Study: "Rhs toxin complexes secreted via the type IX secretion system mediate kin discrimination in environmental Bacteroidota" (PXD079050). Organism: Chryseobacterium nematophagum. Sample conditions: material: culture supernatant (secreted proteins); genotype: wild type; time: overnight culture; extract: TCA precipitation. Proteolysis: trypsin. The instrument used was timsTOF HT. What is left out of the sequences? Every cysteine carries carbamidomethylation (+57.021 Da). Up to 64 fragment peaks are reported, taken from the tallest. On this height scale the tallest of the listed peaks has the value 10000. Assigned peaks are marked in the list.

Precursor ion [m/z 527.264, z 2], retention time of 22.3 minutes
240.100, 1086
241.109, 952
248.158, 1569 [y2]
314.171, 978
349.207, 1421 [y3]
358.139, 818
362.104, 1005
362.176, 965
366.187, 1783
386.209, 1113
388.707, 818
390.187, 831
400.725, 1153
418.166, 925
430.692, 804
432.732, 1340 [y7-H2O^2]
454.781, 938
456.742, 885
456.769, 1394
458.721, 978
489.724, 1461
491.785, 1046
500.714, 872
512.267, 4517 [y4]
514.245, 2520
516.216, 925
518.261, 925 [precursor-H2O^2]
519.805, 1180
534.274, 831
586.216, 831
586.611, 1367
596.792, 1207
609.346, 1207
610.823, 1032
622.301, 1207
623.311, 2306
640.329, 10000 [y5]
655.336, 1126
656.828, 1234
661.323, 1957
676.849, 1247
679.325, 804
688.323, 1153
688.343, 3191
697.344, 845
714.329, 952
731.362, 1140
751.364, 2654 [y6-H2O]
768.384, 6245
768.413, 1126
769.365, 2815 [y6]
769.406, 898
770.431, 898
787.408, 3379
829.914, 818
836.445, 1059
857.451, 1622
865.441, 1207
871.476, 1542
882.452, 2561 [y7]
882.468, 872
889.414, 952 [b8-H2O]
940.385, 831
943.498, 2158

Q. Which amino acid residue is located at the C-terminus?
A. That is lysine (K).

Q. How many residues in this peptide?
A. Its length is 9 residues.

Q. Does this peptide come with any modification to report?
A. No modifications to list.

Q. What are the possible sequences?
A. GNLEQYTTK, 99%

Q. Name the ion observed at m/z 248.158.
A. For m/z 248.158, the assignment is y2: the last 2 residues (TK), charge 1+.